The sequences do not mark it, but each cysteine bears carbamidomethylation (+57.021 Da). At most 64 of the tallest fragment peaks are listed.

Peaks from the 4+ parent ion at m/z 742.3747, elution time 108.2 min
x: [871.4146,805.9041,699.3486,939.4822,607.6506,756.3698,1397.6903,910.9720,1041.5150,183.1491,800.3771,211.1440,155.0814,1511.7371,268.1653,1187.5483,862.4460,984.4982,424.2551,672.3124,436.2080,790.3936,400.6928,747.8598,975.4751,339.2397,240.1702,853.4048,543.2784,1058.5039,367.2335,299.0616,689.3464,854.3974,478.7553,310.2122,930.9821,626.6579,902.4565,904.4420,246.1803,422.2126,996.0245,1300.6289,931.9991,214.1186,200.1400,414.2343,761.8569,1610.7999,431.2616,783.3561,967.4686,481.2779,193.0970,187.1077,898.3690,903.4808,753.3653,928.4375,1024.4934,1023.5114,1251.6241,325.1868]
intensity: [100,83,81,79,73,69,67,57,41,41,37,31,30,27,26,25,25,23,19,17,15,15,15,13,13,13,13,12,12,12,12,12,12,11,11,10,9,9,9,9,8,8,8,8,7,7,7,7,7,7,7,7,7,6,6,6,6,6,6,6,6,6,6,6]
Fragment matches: none made
Possible sequences: none found
Observed mass: 2965.470 Da

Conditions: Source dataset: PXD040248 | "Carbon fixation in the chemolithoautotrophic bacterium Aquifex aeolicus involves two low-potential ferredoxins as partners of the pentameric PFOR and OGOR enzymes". Species: Aquifex aeolicus. Sample details: strain: VF5; material: cells; medium: SME mineral medium with H2/CO2 and thiosulfate; time: late exponential phase; extract: soluble fraction. Protein digestion was performed with trypsin. Recorded with HCD fragmentation (instrument: Q Exactive).